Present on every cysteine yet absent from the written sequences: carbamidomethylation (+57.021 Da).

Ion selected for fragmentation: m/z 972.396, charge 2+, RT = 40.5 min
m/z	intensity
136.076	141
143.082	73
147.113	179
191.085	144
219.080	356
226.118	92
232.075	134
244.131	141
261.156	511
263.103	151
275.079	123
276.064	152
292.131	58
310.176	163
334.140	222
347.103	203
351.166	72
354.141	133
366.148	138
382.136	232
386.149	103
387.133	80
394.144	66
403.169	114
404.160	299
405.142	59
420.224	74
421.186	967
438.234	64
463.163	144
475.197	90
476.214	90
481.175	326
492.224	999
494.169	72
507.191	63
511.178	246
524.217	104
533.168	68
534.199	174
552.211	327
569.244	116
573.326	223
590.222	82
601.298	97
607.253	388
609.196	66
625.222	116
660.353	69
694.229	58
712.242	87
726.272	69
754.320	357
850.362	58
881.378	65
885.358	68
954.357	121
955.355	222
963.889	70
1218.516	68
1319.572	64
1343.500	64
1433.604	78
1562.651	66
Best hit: (+42.01)-SDHENTGENTSEYQYK
Conf.: secure, 99%
Molecular formula: C80H114N22O35 | Calculated monoisotopic mass: 1942.7817 Da | Matched intensity: 19% | Protein match: Probable rho GDP-dissociation inhibitor (rhi-1, Q20496) | Precursor neutral mass: 1942.777 Da | Order not shown by the fragments: S1-D2, G7-E12
Explained peaks: {"immonium Y": 136.076, "y1": 147.113, "y2": 310.176, "a3": 354.141, "b3": 382.136, "y3-H2O": 420.224, "y3": 438.234, "b4": 511.178, "y4": 601.298, "b5": 625.222, "b6": 726.272, "y14^2": 850.362, "parent-NH3^2": 963.889, "y10": 1218.516, "y11": 1319.572, "b12": 1343.500, "y12": 1433.604, "y13": 1562.651}

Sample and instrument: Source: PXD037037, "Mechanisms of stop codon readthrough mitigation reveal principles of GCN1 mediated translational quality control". Organisms in this study: Caenorhabditis elegans and Homo sapiens. Digestion was done with trypsin. Instrument: Q Exactive HF, HCD.